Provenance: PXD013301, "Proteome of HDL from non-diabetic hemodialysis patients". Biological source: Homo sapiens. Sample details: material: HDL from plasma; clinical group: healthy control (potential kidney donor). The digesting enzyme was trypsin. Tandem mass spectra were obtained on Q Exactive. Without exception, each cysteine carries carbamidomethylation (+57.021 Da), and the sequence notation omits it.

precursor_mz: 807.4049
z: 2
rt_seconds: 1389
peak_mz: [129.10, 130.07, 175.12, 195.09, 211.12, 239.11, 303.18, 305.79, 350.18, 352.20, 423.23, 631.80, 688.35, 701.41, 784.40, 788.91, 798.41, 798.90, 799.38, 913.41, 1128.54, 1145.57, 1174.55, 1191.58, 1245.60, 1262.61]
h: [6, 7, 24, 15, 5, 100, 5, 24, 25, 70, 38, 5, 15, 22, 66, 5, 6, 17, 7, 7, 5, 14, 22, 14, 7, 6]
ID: THLAPYS[Formyl]DELRQR
Confidence in the match: 85%
Could also be: anything else 15%
Formula: C69H108N22O23
Precursor error: -0.3 ppm
Matched intensity: 68%
Cleavages seen: 6 of 12
Protein match: Apolipoprotein A-I (APOA1, P02647)
Neutral mass: 1612.795 Da
Residues whose order the peaks leave open: T1-H2, P5-D8, E9-R11
Annotated peaks: 175.12 y1 | 211.12 a2 | 239.11 b2 | 303.18 y2 | 352.20 b3 | 423.23 b4 | 631.80 y10 2+ | 688.35 y11 2+ | 701.41 y5 | 798.41 p-H2O 2+ | 798.90 p-NH3 2+ | 913.41 b8 | 1174.55 y9-NH3 | 1191.58 y9 | 1245.60 y10-NH3 | 1262.61 y10